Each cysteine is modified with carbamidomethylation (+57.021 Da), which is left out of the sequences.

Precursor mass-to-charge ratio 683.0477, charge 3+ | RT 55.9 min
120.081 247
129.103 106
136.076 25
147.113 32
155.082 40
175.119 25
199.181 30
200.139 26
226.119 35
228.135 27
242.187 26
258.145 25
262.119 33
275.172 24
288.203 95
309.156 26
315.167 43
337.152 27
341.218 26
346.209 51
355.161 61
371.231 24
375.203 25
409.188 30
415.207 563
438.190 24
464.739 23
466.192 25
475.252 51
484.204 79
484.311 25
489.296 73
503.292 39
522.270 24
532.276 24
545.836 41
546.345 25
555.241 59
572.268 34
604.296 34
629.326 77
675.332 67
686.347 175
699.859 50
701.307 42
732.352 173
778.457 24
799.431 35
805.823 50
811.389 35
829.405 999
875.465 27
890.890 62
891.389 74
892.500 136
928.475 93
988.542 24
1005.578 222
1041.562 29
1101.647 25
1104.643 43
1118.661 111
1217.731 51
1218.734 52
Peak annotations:
* 147.113 = y1 +K
* 275.172 = y2 +Q
* 346.209 = y3 +A
* 475.252 = y4 +E
* 604.296 = y5 +E
* 675.332 = y6 +A
* 732.352 = y7 +G
* 829.405 = y8 +P
* 415.207 = y8++
* 928.475 = y9 +V
* 464.739 = y9++
* 1041.562 = y10 +L
* 242.187 = b2 +LK
* 371.231 = b3 +E
* 484.311 = b4 +I
* 778.457 = b6 +FF
* 892.500 = b7 +N
* 1005.578 = b8 +I
* 503.292 = b8++
* 1118.661 = b9 +L
* 1217.731 = b10 +V
* 129.103 = y1-H2O
* 258.145 = y2-NH3
* 811.389 = y8-H2O
* 875.465 = b7-NH3
* 155.082 = PG internal
* 200.139 = NI-CO internal
* 226.119 = PGA internal
* 228.135 = NI internal
* 262.119 = FN internal
* 341.218 = NIL internal
* 355.161 = PGAE internal
* 375.203 = FNI internal
* 409.188 = FFN internal
* 484.204 = PGAEE internal
* 522.270 = IFFN internal
* 555.241 = PGAEEA internal
* 120.081 = F immonium
* 1218.734 = b10 isotope
Best hit: LKEIFFNILVPGAEEAQK selected as M+1
Estimated confidence: 0.90
Formula: C96H152N22O27; Matched intensity: 76%; Bonds covered: 15 of 17; From protein: Protein OS-9 (OS9, Q13438); Location: 618-635; Organism: Homo sapiens
Probable co-eluting peptide: YSHDFNFHINYGDLGFLGPEDLR [z=4] - y1 175.119, y2 288.203, y4 532.276, y5 629.326, y6 686.347, y7 799.431

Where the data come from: Sample organism: Homo sapiens. Fragmentation used: HCD.